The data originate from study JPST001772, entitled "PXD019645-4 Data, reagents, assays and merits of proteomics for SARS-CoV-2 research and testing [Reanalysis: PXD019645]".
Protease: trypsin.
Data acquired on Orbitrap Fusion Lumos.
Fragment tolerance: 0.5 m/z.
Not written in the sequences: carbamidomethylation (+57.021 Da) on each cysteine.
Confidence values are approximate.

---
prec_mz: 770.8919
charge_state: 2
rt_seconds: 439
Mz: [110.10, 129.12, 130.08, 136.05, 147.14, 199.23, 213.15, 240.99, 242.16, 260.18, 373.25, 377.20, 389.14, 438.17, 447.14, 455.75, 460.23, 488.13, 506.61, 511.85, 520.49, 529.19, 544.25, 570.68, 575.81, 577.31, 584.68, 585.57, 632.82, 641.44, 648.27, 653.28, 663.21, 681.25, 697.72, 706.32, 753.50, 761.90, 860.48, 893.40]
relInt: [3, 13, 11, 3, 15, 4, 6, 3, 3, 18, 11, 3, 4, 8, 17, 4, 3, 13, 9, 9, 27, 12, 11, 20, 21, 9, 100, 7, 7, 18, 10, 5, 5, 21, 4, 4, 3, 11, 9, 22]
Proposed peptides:
1. EEERHPDFQLLK - 99%
Modified residues: none
Elemental formula: C68H105N19O22
Calculated monoisotopic mass: 1539.7682 Da
Error: +0.7 ppm
Bond coverage: 8 of 11
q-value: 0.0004
Annotated peaks:
y1+	147.14
y2+	260.18
y3+	373.25
y5+	648.27
y7+	860.48
y9++	577.31
y11++	706.32
b4+	544.25
b5+	681.25
b7+	893.40
b7++	447.14
b9++	584.68
b10++	641.44
y1-H2O+	129.12
y2-H2O+	242.16
b2-H2O+	240.99
b5-H2O+	663.21
a5+	653.28
precursor-H2O++	761.90
H immonium	110.10